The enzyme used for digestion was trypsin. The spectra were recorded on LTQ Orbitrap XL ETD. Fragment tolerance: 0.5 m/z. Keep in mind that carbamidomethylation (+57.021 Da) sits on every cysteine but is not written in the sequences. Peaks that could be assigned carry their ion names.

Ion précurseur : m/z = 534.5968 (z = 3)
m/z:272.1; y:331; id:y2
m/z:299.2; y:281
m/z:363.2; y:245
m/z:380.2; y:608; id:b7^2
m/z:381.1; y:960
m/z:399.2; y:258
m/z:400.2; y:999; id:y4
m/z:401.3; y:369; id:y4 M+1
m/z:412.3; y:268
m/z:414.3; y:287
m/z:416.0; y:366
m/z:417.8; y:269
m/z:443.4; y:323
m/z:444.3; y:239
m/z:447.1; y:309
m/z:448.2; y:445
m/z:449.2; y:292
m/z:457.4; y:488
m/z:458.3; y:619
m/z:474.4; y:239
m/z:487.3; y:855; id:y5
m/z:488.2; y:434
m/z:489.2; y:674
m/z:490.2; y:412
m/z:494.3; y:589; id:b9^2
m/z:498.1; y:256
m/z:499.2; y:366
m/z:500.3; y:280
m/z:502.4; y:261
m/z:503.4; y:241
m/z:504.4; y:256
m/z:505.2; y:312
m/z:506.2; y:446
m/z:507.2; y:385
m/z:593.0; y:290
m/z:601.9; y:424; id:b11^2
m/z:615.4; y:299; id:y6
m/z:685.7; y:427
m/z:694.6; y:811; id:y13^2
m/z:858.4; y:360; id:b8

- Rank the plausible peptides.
    TLEKDDGVEQSGAPR (confidence 0.99)

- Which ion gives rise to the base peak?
  That peak, m/z 400.2, is y4: the last 4 residues (GAPR), charge 1+.

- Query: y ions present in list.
  y2, y4, y5, y6 and y13.

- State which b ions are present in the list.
  b7, b8, b9 and b11.